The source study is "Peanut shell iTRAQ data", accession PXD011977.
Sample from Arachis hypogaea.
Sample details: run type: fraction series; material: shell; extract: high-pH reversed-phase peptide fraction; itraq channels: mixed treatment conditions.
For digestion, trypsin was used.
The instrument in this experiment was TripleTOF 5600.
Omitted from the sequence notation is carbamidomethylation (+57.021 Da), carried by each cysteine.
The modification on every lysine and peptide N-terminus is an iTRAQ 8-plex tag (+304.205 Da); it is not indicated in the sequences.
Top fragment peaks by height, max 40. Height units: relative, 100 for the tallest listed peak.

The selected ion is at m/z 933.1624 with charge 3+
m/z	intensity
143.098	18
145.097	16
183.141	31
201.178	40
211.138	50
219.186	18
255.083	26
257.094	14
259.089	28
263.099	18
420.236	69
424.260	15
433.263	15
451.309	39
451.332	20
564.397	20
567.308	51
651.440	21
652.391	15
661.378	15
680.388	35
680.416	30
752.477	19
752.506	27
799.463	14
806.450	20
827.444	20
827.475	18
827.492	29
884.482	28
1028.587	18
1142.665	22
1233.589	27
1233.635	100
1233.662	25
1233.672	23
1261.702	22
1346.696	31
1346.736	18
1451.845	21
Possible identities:
- DFLFGSFDIPLVNFETSLK, probability 99%
Mods: only the fixed ones
Chemical formula: C119[13C]14H201N27[15N]2O36
Mass error: -19.5 ppm
Backbone bonds with an ion: 11 of 18
Annotated peaks: 420.236 is b1; 564.397 is y2; 567.308 is b2; 651.440 is y3; 652.391 is a3; 680.388 is b3; 752.477 is y4; 799.463 is a4; 827.475 is b4; 884.482 is b5; 1028.587 is y6; 1233.589 is b8; 1346.696 is b9; 1451.845 is y10